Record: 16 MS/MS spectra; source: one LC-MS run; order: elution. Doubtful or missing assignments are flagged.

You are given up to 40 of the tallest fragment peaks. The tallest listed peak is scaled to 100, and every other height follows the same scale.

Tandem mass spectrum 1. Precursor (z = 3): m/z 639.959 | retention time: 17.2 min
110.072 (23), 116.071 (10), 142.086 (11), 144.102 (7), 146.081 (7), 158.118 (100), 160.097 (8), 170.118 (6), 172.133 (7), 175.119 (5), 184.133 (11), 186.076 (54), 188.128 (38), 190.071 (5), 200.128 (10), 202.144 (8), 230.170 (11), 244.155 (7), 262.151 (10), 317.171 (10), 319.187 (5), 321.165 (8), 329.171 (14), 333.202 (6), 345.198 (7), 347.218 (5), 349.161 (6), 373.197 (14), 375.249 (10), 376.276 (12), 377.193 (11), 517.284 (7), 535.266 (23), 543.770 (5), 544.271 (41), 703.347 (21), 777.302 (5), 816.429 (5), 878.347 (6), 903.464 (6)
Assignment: (tmt)-TGEADLSHTSSD(-h2o)DESR (doubtful); else (tmt)-TGEADLSHTSSDD(-h2o)ESR (doubtful); else (tmt)-TGEADLSHTSS(-h2o)DDESR (doubtful); else (tmt)-TGEADLSHTS(-h2o)SDDESR (doubtful)
The fragments leave the site open.
Peak assignments (first sequence): 175.12 [y1 +R]; 262.15 [y2 +S]; 777.30 [y7]; 878.35 [y8 +T]; 517.28 [b3 +(tmt)-TGE]; 703.35 [b5 +AD]; 816.43 [b6 +L]; 903.46 [b7 +S]; 110.07 [immonium H]; 230.17 [tag ion]

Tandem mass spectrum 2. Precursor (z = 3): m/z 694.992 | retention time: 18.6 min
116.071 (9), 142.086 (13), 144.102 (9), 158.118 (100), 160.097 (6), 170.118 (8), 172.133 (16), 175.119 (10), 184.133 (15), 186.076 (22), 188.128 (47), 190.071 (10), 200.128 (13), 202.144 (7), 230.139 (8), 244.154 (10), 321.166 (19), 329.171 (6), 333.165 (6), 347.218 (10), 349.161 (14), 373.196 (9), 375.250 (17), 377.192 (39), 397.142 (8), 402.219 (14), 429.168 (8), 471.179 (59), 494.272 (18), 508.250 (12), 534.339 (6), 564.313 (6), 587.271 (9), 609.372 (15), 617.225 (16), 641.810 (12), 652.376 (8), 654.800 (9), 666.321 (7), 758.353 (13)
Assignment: (tmt)-GDSPGDSRGDSRGDFATR picked at isotope +1 (leaning)
Peak assignments: 175.12 [y1 +R]; 494.27 [y4 +FAT]; 666.32 [y6 +GD]; 402.22 [b2 +(tmt)-GD]; 758.35 [b6]; 587.27 [b10++]

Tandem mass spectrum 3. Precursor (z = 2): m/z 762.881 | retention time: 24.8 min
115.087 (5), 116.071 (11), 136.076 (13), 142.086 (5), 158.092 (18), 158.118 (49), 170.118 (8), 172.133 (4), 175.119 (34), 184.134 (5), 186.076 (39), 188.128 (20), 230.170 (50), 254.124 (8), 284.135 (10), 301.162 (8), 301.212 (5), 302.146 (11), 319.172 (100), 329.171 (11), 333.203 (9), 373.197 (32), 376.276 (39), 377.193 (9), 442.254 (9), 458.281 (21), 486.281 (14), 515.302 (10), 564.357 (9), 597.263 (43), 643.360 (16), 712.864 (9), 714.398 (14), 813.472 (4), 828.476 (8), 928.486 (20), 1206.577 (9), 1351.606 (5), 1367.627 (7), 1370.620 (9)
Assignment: (tmt)-K(succ)GQAVDYDGSR (fairly confident)
Peak assignments: 175.12 [y1 +R]; 319.17 [y3 +GS]; 597.26 [y5 +YD]; 458.28 [b1 +(tmt)-K(succ)]; 515.30 [b2 +G]; 643.36 [b3 +Q]; 714.40 [b4 +A]; 813.47 [b5 +V]; 928.49 [b6 +D]; 1206.58 [b8 +YD]; 158.09 [y1-NH3]; 301.16 [y3-H2O]; 302.15 [y3-NH3]; 136.08 [immonium Y]; 230.17 [tag ion]

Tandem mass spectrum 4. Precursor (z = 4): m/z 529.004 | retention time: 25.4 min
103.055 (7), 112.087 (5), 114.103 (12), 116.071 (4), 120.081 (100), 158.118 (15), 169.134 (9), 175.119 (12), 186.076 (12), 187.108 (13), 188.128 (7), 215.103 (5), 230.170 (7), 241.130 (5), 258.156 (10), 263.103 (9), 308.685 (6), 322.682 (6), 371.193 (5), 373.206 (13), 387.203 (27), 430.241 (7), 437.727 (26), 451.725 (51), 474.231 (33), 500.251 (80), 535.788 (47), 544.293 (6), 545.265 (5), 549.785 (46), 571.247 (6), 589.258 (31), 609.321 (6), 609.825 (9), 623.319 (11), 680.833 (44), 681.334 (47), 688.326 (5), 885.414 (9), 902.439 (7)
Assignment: (tmt)-EREEEPVFDVDSEM(ox)R picked at isotope +1 (fairly confident)
Peak assignments: 175.12 [y1 +R]; 322.68 [b3++ +(tmt)-ERE]; 387.20 [b4++ +E]; 902.44 [b5 +E]; 451.73 [b5++]; 500.25 [b6++ +P]; 549.79 [b7++ +V]; 623.32 [b8++ +F]; 680.83 [b9++ +D]; 258.16 [y2-CH4SO]; 474.23 [y4-CH4SO]; 589.26 [y5-CH4SO]; 688.33 [y6-CH4SO]; 885.41 [b5-NH3]; 187.11 [internal DV-CO]; 215.10 [internal DV]; 263.10 [internal FD]; 112.09 [immonium R-NH3]; 120.08 [immonium F]; 230.17 [tag ion]; 681.33 [b9++ M+1]

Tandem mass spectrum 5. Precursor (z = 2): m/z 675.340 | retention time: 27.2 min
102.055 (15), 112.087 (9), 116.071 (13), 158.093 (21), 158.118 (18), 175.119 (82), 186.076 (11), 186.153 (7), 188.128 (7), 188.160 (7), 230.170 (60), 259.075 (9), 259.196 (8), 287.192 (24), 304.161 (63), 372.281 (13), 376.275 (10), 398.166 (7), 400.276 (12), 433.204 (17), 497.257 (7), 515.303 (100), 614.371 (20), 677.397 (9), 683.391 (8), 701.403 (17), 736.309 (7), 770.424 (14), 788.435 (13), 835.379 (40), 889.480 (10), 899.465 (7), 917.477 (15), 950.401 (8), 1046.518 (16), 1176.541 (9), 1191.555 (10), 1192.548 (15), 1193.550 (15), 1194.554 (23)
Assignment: (tmt)-GLDVSSEEER (confident)
Peak assignments: 175.12 [y1 +R]; 304.16 [y2 +E]; 433.20 [y3 +E]; 736.31 [y6 +SSE]; 835.38 [y7 +V]; 950.40 [y8 +D]; 287.19 [b1 +(tmt)-G]; 400.28 [b2 +L]; 515.30 [b3 +D]; 614.37 [b4 +V]; 701.40 [b5 +S]; 788.44 [b6 +S]; 917.48 [b7 +E]; 1046.52 [b8 +E]; 158.09 [y1-NH3]; 683.39 [b5-H2O]; 770.42 [b6-H2O]; 899.47 [b7-H2O]; 259.20 [a1]; 372.28 [a2]; 889.48 [a7]; 102.06 [immonium E]; 112.09 [immonium R-NH3]; 230.17 [tag ion]

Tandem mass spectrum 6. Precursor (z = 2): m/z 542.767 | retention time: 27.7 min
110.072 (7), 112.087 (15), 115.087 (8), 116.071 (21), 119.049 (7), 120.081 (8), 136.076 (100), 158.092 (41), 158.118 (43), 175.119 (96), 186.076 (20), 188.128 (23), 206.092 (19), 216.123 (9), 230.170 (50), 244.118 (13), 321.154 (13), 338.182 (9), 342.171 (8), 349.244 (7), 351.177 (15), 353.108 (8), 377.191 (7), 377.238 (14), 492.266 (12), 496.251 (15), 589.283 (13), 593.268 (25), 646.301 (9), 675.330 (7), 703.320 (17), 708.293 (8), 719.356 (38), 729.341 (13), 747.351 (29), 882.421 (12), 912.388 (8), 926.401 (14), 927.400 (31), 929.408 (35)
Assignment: (tmt)-FDD(-h2o)GTYR (fairly confident)
Peak assignments: 175.12 [y1 +R]; 338.18 [y2 +Y]; 496.25 [y4 +GT]; 593.27 [y5 +D(-h2o)]; 708.29 [y6 +D]; 377.24 [b1 +(tmt)-F]; 492.27 [b2 +D]; 589.28 [b3 +D(-h2o)]; 646.30 [b4 +G]; 747.35 [b5 +T]; 158.09 [y1-NH3]; 321.15 [y2-NH3]; 729.34 [b5-H2O]; 349.24 [a1]; 719.36 [a5]; 112.09 [immonium R-NH3]; 120.08 [immonium F]; 136.08 [immonium Y]; 230.17 [tag ion]

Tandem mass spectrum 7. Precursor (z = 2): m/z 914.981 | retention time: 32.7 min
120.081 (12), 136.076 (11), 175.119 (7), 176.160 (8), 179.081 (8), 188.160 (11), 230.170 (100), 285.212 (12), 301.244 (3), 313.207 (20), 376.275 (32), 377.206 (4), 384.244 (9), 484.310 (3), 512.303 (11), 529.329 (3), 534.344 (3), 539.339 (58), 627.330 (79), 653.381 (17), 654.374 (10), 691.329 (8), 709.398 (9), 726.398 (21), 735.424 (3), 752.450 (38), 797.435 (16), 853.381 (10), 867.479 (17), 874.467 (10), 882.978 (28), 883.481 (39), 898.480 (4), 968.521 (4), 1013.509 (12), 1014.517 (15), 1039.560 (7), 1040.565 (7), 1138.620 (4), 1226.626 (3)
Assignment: (tmt)-M(ox)AQDVATN(deam)VNYK(tmt) (confident)
Peak assignments: 376.28 [y1 +K(tmt)]; 539.34 [y2 +Y]; 653.38 [y3 +N]; 752.45 [y4 +V]; 867.48 [y5 +N(deam)]; 968.52 [y6 +T]; 1039.56 [y7 +A]; 1138.62 [y8 +V]; 627.33 [y9++ +D]; 377.21 [b1 +(tmt)-M(ox)]; 691.33 [b4 +AQD]; 735.42 [y4-NH3]; 384.24 [b2-CH4SO]; 512.30 [b3-CH4SO]; 726.40 [b5-CH4SO]; 797.44 [b6-CH4SO]; 898.48 [b7-CH4SO]; 1013.51 [b8-CH4SO]; 1226.63 [b10-CH4SO]; 882.98 [prec-CH4SO++]; 136.08 [immonium Y]; 230.17 [tag ion]; 883.48 [prec-CH4SO++ M+1]; 1014.52 [b8-CH4SO M+1]; 1040.57 [y7 M+1]

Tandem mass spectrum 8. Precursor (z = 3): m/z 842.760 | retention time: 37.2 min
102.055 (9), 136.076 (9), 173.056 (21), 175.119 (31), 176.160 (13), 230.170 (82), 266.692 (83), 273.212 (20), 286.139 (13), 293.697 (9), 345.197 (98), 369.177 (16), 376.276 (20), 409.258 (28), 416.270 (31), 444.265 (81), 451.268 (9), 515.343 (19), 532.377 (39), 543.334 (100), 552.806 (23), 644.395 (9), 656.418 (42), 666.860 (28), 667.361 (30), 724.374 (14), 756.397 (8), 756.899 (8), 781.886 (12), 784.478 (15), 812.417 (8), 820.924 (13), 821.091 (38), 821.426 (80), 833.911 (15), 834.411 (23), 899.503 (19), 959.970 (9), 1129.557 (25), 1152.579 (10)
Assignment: (tmt)-DVVIQDDDVEC(cam)TM(ox)VEK(tmt)R picked at isotope +1 (confident)
Peak assignments: 175.12 [y1 +R]; 532.38 [y2 +K(tmt)]; 266.69 [y2++]; 345.20 [b1 +(tmt)-D]; 444.27 [b2 +V]; 543.33 [b3 +V]; 656.42 [b4 +I]; 784.48 [b5 +Q]; 899.50 [b6 +D]; 1129.56 [b8 +DD]; 644.40 [y3-NH3]; 416.27 [a2]; 515.34 [a3]; 821.09 [prec-CH4SO+++]; 102.06 [immonium E]; 230.17 [tag ion]; 821.43 [prec-CH4SO+++ M+1]

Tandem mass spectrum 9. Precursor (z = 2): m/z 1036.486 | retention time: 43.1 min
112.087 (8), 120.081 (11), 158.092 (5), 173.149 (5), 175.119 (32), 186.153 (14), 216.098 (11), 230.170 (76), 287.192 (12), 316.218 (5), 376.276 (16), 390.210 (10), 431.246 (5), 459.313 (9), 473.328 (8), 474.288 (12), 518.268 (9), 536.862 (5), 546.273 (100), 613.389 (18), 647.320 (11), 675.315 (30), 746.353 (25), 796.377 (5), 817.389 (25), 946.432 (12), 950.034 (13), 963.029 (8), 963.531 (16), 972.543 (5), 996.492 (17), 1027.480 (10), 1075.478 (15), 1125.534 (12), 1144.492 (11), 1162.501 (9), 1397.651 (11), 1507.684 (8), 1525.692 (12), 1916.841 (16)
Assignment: (tmt)-GGSDEAAEESLFMQSQR picked at isotope +1 (confident)
Peak assignments: 175.12 [y1 +R]; 390.21 [y3 +SQ]; 518.27 [y4 +Q]; 796.38 [y6 +FM]; 996.49 [y8 +SL]; 1125.53 [y9 +E]; 1525.69 [y13]; 287.19 [b1 +(tmt)-G]; 431.25 [b3 +GS]; 546.27 [b4 +D]; 675.32 [b5 +E]; 746.35 [b6 +A]; 817.39 [b7 +A]; 946.43 [b8 +E]; 1075.48 [b9 +E]; 1162.50 [b10 +S]; 158.09 [y1-NH3]; 1507.68 [y13-H2O]; 1144.49 [b10-H2O]; 316.22 [a2]; 647.32 [a5]; 216.10 [internal QS]; 112.09 [immonium R-NH3]; 120.08 [immonium F]; 230.17 [tag ion]

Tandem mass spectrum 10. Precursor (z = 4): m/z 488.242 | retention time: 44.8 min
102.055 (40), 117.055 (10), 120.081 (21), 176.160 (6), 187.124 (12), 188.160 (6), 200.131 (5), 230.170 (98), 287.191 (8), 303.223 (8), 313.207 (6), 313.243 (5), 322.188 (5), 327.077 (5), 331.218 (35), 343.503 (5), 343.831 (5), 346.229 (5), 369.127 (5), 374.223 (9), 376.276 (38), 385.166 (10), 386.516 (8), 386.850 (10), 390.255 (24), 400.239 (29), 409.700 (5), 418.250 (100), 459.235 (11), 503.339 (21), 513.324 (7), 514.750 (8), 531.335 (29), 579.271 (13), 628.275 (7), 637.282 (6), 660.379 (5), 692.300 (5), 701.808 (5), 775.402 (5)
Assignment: (tmt)-TSLEDEEVFEQK(tmt) and a calcium ion in place of two protons (+37.947 Da), position not fixed by the fragments (fairly confident)
Peak assignments: 376.28 [y1 +K(tmt)]; 409.70 [y4++ +FE(ca)Q]; 459.24 [y5++ +V]; 331.22 [b1 +(tmt)-T]; 418.25 [b2 +S]; 531.34 [b3 +L]; 660.38 [b4 +E]; 775.40 [b5 +D]; 514.75 [y6-H2O++]; 579.27 [y7-H2O++]; 637.28 [y8-NH3++]; 400.24 [b2-H2O]; 513.32 [b3-H2O]; 303.22 [a1]; 390.26 [a2]; 503.34 [a3]; 102.06 [immonium E]; 120.08 [immonium F]; 230.17 [tag ion]

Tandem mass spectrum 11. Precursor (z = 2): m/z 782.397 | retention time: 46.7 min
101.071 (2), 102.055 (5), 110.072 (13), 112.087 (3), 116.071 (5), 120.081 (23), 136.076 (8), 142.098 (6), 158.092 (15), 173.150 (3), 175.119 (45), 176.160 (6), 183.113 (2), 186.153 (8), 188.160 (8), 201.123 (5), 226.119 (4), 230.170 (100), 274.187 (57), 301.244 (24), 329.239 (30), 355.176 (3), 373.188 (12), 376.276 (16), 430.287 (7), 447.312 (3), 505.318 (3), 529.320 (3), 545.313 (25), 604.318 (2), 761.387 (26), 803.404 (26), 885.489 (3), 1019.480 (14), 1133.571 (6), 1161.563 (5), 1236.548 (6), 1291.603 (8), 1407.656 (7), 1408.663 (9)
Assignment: (tmt)-VTDTDFD(-h2o)GVEVR (fairly confident)
Peak assignments: 175.12 [y1 +R]; 274.19 [y2 +V]; 803.40 [y7]; 1019.48 [y9 +TD]; 329.24 [b1 +(tmt)-V]; 430.29 [b2 +T]; 545.31 [b3 +D]; 761.39 [b5 +TD]; 1161.56 [b9]; 158.09 [y1-NH3]; 301.24 [a1]; 1133.57 [a9]; 102.06 [immonium E]; 112.09 [immonium R-NH3]; 120.08 [immonium F]; 230.17 [tag ion]

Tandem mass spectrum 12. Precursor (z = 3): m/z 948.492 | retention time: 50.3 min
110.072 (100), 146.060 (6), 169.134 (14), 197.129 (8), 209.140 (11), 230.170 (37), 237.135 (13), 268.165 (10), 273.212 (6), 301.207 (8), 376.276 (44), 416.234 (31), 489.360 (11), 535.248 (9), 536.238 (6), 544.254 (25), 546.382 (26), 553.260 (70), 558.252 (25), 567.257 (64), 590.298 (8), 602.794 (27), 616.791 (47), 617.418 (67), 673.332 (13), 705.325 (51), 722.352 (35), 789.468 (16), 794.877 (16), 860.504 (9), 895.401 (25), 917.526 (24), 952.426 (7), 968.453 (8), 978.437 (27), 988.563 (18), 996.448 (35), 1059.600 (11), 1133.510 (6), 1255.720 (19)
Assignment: (tmt)-ADSSDW(kyn)THVLQDPVAAGAGDAGLK(tmt) (fairly confident)
Peak assignments: 376.28 [y1 +K(tmt)]; 489.36 [y2 +L]; 546.38 [y3 +G]; 617.42 [y4 +A]; 789.47 [y6 +GD]; 860.50 [y7 +A]; 917.53 [y8 +G]; 988.56 [y9 +A]; 1059.60 [y10 +A]; 1255.72 [y12 +PV]; 301.21 [b1 +(tmt)-A]; 416.23 [b2 +D]; 590.30 [b4 +SS]; 705.33 [b5 +D]; 895.40 [b6 +W(kyn)]; 996.45 [b7 +T]; 1133.51 [b8 +H]; 567.26 [b8++]; 616.79 [b9++ +V]; 673.33 [b10++ +L]; 794.88 [b12++ +QD]; 978.44 [b7-H2O]; 558.25 [b8-H2O++]; 273.21 [a1]; 968.45 [a7]; 169.13 [internal PV-CO]; 197.13 [internal PV]; 209.14 [internal HV-CO]; 237.14 [internal HV]; 268.17 [internal PVA]; 110.07 [immonium H]; 230.17 [tag ion]

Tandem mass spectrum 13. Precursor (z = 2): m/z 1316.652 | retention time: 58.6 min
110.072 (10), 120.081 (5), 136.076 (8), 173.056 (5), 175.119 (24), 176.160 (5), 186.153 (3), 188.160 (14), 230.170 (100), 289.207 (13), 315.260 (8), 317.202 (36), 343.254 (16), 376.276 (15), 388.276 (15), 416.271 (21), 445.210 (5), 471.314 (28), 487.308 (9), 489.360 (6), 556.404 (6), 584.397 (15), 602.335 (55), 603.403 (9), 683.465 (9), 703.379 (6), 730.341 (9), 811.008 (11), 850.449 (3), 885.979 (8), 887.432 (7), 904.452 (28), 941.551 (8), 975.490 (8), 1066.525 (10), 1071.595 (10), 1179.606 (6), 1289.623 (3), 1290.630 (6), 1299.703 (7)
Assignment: (tmt)-SVADTFSELYWQAPPSYLGDR picked at isotope +1 (confident)
Peak assignments: 175.12 [y1 +R]; 904.45 [y8]; 975.49 [y9 +A]; 1289.62 [y11 +WQ]; 317.20 [b1 +(tmt)-S]; 416.27 [b2 +V]; 487.31 [b3 +A]; 602.34 [b4 +D]; 703.38 [b5 +T]; 850.45 [b6 +F]; 1066.53 [b8 +SE]; 1179.61 [b9 +L]; 887.43 [y8-NH3]; 289.21 [a1]; 388.28 [a2]; 173.06 [internal GD]; 445.21 [internal PPSY]; 120.08 [immonium F]; 136.08 [immonium Y]; 230.17 [tag ion]; 1290.63 [y11 M+1]

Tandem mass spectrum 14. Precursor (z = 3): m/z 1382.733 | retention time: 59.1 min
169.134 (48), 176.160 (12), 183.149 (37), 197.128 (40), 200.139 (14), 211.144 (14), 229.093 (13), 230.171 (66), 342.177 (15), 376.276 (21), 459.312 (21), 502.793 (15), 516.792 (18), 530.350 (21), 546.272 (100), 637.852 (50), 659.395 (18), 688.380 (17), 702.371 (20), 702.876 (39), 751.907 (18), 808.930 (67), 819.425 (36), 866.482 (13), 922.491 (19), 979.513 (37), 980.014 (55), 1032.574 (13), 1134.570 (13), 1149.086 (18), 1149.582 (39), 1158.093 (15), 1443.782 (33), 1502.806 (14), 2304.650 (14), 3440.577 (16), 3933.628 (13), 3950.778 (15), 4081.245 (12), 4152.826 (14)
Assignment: (tmt)-SNDK(tmt)ELEEVNLNNIQDIPIPVLSDLC(cam)EAM(ox)K(tmt) picked at isotope +2 (leaning); else (tmt)-SNDK(tmt)ELEEVNLNN(deam)IQDIPIPVLSDLC(cam)EAM(ox)K(tmt) picked at isotope +1 (doubtful); else (tmt)-SNDK(tmt)ELEEVNLNNIQ(deam)DIPIPVLSDLC(cam)EAM(ox)K(tmt) picked at isotope +1 (doubtful)
The extra dalton could be deamidation or an isotope peak.
Peak assignments (first sequence): 376.28 [y1 +K(tmt)]; 546.27 [b3 +(tmt)-SND]; 1032.57 [b5 +K(tmt)E]; 516.79 [b5++]; 637.85 [b7++ +LE]; 702.37 [b8++ +E]; 1502.81 [b9 +V]; 751.91 [b9++]; 808.93 [b10++ +N]; 922.49 [b12++ +LN]; 979.51 [b13++ +N]; 459.31 [y2-CH4SO]; 530.35 [y3-CH4SO]; 659.40 [y4-CH4SO]; 819.43 [y5-CH4SO]; 1134.57 [y8-CH4SO]; 1149.09 [b16-NH3++]; 342.18 [internal NLN]; 230.17 [tag ion]; 702.88 [b8++ M+1]; 980.01 [b13++ M+1]; 1149.58 [b16-NH3++ M+1]

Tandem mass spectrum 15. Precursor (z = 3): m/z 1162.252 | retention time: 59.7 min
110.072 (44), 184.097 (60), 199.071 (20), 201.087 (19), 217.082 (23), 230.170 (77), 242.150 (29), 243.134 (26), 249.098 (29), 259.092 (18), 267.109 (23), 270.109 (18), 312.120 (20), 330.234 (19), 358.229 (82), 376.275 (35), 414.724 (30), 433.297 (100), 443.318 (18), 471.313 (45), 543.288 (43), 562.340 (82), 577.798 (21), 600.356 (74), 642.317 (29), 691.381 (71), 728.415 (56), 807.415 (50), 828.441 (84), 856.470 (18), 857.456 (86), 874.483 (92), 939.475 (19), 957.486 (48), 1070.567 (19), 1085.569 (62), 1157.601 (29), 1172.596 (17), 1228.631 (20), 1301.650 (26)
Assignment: (tmt)-QIEQEK(succ)SELQAALEEAEASLEHEEGK(tmt) picked at isotope +1 (fairly confident)
Peak assignments: 376.28 [y1 +K(tmt)]; 433.30 [y2 +G]; 562.34 [y3 +E]; 691.38 [y4 +E]; 828.44 [y5 +H]; 414.72 [y5++]; 957.49 [y6 +E]; 1070.57 [y7 +L]; 1157.60 [y8 +S]; 1228.63 [y9 +A]; 358.23 [b1 +(tmt)-Q]; 471.31 [b2 +I]; 600.36 [b3 +E]; 728.42 [b4 +Q]; 857.46 [b5 +E]; 1085.57 [b6 +K(succ)]; 543.29 [b6++]; 1172.60 [b7 +S]; 1301.65 [b8 +E]; 807.42 [b11++ +LQA]; 939.48 [y6-H2O]; 577.80 [b7-H2O++]; 642.32 [b8-H2O++]; 330.23 [a1]; 443.32 [a2]; 199.07 [internal SE-H2O]; 201.09 [internal EA]; 217.08 [internal SE]; 242.15 [internal LQ]; 243.13 [internal IE]; 249.10 [internal EH-H2O]; 259.09 [internal EE]; 267.11 [internal EH]; 110.07 [immonium H]; 230.17 [tag ion]

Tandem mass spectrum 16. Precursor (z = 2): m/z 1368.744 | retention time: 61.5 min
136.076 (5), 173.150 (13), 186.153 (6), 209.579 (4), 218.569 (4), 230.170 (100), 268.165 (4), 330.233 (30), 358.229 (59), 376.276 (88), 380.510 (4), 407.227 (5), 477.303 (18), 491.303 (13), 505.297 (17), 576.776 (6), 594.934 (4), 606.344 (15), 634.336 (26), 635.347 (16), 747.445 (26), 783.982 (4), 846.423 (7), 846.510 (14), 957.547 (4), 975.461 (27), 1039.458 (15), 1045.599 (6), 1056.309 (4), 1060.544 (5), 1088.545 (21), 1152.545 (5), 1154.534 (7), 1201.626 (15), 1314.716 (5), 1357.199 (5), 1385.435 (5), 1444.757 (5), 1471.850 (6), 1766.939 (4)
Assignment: (tmt)-QFEM(ox)EELILELAAQVLE(me)DK(tmt) (fairly confident)
Peak assignments: 376.28 [y1 +K(tmt)]; 491.30 [y2 +D]; 747.45 [y4 +LE(me)]; 846.51 [y5 +V]; 1045.60 [y7 +AQ]; 1471.85 [y11]; 358.23 [b1 +(tmt)-Q]; 505.30 [b2 +F]; 634.34 [b3 +E]; 1039.46 [b6 +M(ox)EE]; 1152.55 [b7 +L]; 957.55 [y6-NH3]; 846.42 [b5-CH4SO]; 975.46 [b6-CH4SO]; 1088.55 [b7-CH4SO]; 1201.63 [b8-CH4SO]; 1314.72 [b9-CH4SO]; 330.23 [a1]; 477.30 [a2]; 606.34 [a3]; 230.17 [tag ion]

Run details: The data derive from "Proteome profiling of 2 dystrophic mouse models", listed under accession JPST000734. The specimen is from Mus musculus. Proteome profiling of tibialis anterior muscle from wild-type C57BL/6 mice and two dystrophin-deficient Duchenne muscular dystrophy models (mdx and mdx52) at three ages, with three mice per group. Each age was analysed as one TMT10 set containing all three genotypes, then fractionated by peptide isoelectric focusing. Conditions of this sample: strain: C57BL/6 background; material: tibialis anterior muscle; health: mixed: healthy and Duchenne muscular dystrophy models; time: 80 weeks of age; multiplexed genotypes: wild type, mdx, mdx52 (3 mice each); fraction: IEF fraction 15. Proteins were proteolysed with trypsin. The instrument was Q Exactive, and the fragmentation method was HCD.